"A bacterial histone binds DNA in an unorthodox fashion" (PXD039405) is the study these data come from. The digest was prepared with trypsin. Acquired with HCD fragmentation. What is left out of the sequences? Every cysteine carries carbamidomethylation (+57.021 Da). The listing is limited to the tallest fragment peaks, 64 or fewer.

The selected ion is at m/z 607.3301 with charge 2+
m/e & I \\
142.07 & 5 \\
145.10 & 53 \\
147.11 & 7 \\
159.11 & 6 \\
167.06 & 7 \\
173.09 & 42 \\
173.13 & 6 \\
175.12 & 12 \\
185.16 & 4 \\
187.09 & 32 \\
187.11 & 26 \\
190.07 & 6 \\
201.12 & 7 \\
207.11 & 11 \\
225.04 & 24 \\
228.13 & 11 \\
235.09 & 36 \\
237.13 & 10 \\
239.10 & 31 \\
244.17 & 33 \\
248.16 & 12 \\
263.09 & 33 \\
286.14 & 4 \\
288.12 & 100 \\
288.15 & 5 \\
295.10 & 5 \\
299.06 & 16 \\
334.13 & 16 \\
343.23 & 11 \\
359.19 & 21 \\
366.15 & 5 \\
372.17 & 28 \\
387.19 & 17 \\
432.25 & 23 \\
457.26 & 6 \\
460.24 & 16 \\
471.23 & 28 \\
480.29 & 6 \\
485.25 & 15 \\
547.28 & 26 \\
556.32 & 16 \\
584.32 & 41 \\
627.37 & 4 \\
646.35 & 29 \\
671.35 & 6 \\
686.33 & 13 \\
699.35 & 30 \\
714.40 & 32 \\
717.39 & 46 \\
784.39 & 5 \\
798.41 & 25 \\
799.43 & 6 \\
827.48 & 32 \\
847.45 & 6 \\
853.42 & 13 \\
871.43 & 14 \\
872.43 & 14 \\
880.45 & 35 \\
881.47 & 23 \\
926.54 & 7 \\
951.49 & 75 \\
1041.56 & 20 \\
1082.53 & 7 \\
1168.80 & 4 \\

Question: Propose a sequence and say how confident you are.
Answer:
#1 TADVISFHVPK	0.99

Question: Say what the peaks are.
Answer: y1 147.11 | y2 244.17 | y3 343.23 | y4 480.29 | y5 627.37 | y6 714.40 | y7 827.48 | y8 926.54 | y9 1041.56 | b2 173.09 | b3 288.12 | b4 387.19 | b8 871.43 | b8-H2O 853.42 | a2 145.10 | a4 359.19 | ADV internal 286.14 | SFH internal 372.17 | SFHV internal 471.23 | ISFH internal 485.25 | b8 13C 872.43

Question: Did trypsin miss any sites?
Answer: None.

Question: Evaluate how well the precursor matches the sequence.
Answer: By calculation the m/z is 607.3324, which means an error of -3.8 ppm.

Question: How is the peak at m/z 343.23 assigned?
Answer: The signal at m/z 343.23 corresponds to y3, namely the last 3 residues (VPK), charge 1+.

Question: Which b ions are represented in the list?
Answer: b2, b3, b4 and b8.